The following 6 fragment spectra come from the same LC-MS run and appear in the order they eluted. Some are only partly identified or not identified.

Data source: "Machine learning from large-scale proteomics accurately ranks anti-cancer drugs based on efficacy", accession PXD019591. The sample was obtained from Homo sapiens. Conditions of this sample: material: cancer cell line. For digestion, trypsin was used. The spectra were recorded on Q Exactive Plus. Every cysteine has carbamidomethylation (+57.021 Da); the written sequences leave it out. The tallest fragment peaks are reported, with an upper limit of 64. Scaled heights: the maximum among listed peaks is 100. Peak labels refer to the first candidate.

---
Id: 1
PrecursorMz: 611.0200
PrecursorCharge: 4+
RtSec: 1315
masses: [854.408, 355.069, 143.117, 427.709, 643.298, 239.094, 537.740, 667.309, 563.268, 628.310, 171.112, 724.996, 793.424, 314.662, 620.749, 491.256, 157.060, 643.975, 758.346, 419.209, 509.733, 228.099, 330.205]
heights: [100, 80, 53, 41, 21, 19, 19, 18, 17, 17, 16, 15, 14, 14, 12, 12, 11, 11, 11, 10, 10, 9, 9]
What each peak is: y5 = 491.256, y6 = 628.310, y6^2+ = 314.662, y8 = 854.408, y8^2+ = 427.709, y15^3+ = 563.268, b2 = 171.112, a2 = 143.117
Candidate peptides: {"GLSSAGGGS(+79.97)PHREDAQPEHSASAR": 0.35, "GLS(+79.97)SAGGGSPHREDAQPEHSASAR": 0.10, "GLSS(+79.97)AGGGSPHREDAQPEHSASAR": 0.10}
The site of the modification is ambiguous.

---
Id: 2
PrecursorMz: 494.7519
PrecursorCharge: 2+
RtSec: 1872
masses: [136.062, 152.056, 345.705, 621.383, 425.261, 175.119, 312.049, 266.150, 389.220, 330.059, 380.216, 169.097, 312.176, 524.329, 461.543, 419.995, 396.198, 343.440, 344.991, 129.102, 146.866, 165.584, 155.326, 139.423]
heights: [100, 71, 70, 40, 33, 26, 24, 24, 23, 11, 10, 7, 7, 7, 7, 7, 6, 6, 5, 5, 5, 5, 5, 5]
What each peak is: y1 = 175.119, y2 = 312.176, y3 = 425.261, y4 = 524.329, y5 = 621.383, y6-H3PO4^2+ = 345.705, y7-H3PO4^2+ = 389.220
Candidate peptides: {"LSS(+79.97)PVLHR": 0.95}
Precursor mass error: -1.0 ppm

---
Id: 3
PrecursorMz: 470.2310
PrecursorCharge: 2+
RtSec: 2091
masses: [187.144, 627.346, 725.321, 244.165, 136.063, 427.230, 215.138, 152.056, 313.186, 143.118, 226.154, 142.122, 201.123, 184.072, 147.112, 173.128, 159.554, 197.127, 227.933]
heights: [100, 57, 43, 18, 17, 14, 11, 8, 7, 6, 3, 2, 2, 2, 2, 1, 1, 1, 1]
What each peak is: y1 = 147.112, y2 = 244.165, y6 = 725.321, b2 = 215.138, y2-H2O = 226.154, y3-H3PO4 = 313.186, y4-H3PO4 = 427.230, y6-H3PO4 = 627.346, b2-H2O = 197.127, a2 = 187.144, int. IS-CO = 173.128, int. IS = 201.123
Candidate peptides: {"TISINS(+79.97)PK": 0.95}
Precursor mass error: +0.0 ppm

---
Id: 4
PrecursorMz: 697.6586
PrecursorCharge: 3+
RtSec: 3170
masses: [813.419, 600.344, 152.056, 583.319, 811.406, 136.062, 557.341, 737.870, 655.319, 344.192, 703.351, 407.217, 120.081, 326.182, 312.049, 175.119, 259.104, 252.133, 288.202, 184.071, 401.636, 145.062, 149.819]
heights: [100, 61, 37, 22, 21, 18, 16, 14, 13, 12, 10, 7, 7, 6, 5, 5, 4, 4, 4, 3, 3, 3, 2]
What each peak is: y1 = 175.119, y8 = 813.419, y8^2+ = 407.217, y14^2+ = 703.351, b2 = 145.062, b4 = 259.104, y15-H3PO4^2+ = 737.870, y16-H3PO4^2+ = 811.406, b3-H2O = 184.071, F immonium = 120.081
Candidate peptides: {"GSGGLFS(+79.97)PSTAHVPDGALGQR": 0.70, "GSGGLFSPS(+79.97)TAHVPDGALGQR": 0.10, "GSGGLFSPST(+79.97)AHVPDGALGQR": 0.05}
The site of the modification is ambiguous.

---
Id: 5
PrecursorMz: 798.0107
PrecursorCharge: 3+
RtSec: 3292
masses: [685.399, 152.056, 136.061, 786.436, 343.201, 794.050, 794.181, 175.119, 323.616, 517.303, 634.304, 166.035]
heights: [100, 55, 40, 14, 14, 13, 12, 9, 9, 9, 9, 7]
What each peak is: y1 = 175.119, y4 = 517.303, y6 = 685.399, y6^2+ = 343.201, y7 = 786.436
Candidate peptides: {"SSSLGSY(+79.97)DDEQEDLTPAQLTR": 0.10, "SS(+79.97)SLGSYDDEQEDLTPAQLTR": 0.10, "S(+79.97)SSLGSYDDEQEDLTPAQLTR": 0.10, "SSSLGS(+79.97)YDDEQEDLTPAQLTR": 0.10}
The site of the modification is ambiguous.

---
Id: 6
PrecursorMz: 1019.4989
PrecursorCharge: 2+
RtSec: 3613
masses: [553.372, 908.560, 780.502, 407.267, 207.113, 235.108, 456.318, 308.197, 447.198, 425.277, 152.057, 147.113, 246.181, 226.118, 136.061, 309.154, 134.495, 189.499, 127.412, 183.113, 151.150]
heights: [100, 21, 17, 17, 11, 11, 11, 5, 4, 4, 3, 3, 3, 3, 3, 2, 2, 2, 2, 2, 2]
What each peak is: y1 = 147.113, y2 = 246.181, y4 = 456.318, y5 = 553.372, y8 = 780.502, y9 = 908.560, b2 = 235.108, a2 = 207.113, int. PQ = 226.118, int. LPP = 308.197, int. PPLV = 407.267
Candidate peptides: {"SFSDSS(+79.97)PQTIQGGLPPLVK": 0.55, "SFSDS(+79.97)SPQTIQGGLPPLVK": 0.15, "SFS(+79.97)DSSPQTIQGGLPPLVK": 0.10, "SFSDSSPQT(+79.97)IQGGLPPLVK": 0.05}
The site of the modification is ambiguous.